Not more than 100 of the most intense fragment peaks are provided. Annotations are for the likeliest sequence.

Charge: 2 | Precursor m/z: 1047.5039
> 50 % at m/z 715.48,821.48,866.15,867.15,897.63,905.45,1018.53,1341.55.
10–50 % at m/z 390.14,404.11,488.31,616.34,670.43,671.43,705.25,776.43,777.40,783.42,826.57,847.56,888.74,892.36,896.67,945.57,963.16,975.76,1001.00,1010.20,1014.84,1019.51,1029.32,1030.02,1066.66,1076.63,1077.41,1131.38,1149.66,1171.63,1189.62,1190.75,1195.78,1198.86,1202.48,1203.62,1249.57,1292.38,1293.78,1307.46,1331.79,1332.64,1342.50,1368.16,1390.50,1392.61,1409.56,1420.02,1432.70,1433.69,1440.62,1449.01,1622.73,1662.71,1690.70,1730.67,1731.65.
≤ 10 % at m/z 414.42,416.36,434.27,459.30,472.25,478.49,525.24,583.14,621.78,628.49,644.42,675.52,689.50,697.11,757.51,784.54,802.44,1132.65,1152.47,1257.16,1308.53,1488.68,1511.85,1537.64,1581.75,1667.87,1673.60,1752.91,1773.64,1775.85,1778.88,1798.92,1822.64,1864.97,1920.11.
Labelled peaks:
m/z 776.43: y6
m/z 905.45: y7 +E
m/z 1018.53: y8 +L
m/z 1202.48: y10 +AI
m/z 1331.79: y11 +E
m/z 1432.70: y12 +T
m/z 1622.73: y13 +W[+3.9949]
m/z 1864.97: y15 +LE
m/z 472.25: b4
m/z 892.36: b7 +W[+3.9949]TE
m/z 1076.63: b9 +AI
m/z 1189.62: b10 +L
m/z 1690.70: b14
m/z 1920.11: b16 +TQ
m/z 945.57: b8-H2O
m/z 1171.63: b10-H2O
m/z 1019.51: y8 isotope
m/z 1203.62: y10 isotope
m/z 1332.64: y11 isotope
Best match: TQLEW[+3.9949]TEAILEDEQTQR (90%)
Elemental formula: C88H140N24O35
Theoretical neutral mass: 2092.9913 Da
Precursor error: +0.9 ppm
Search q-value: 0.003
From protein: Ribosome-binding protein 1 (RRBP1, Q9P2E9)
Measured neutral mass: 2092.993 Da
Stretches of unproven order: T1-Q2, L3-E4, A8-I9, D12-Q14, T15-Q16

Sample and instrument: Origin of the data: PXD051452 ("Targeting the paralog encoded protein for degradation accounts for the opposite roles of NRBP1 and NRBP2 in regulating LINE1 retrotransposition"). The sample was prepared from Homo sapiens. Sample details: strain: MCF-7; material: cells; extract: immunoprecipitate, in-gel trypsin digest. Enzyme used for proteolysis: trypsin. Expect fragment mass errors of up to 0.5 m/z.